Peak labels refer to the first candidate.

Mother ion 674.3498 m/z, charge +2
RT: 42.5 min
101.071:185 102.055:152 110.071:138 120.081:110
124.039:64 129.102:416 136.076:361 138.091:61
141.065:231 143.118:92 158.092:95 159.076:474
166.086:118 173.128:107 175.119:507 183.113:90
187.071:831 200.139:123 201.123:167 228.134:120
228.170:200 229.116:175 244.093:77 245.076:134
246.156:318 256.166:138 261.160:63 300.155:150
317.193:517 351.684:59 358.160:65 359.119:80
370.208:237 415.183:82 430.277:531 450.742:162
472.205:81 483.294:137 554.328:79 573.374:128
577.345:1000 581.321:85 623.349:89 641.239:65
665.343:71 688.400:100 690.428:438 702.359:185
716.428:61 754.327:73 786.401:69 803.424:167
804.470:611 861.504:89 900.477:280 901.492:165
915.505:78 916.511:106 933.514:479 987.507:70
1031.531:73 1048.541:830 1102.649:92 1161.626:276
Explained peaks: 175.12: y1 | 246.16: y2 | 317.19: y3 | 430.28: y4 | 577.35: y5 | 690.43: y6 | 804.47: y7 | 933.51: y8 | 1048.54: y9 | 1161.63: y10 | 581.32: y10^2 | 187.07: b2 | 300.16: b3 | 415.18: b4 | 158.09: y1-NH3 | 915.51: y8-H2O | 641.24: b6-NH3 | 754.33: b7-NH3 | 159.08: a2 | 665.34: p-H2O^2 | 200.14: int. NL-CO | 201.12: int. LD-CO | 228.13: int. NL | 229.12: int. LD | 244.09: int. EN | 245.08: int. DE | 256.17: int. LAA | 261.16: int. LF | 358.16: int. ELD | 359.12: int. DEN | 472.21: int. LDEN | 102.06: E immonium | 120.08: F immonium
Sequences that fit:
* GELDENLFLAAR - 0.99
Formula: C59H94N16O20
Calculated monoisotopic mass: 1346.6830 Da
Precursor mass error: +1.5 ppm
Share of listed intensity explained: 67%
Bond coverage: 10 of 11
Neutral mass: 1346.685 Da
Specificity: one end was not made by the enzyme

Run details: Sample details: method: data-dependent acquisition. For digestion, trypsin was used. Fragmentation used: HCD.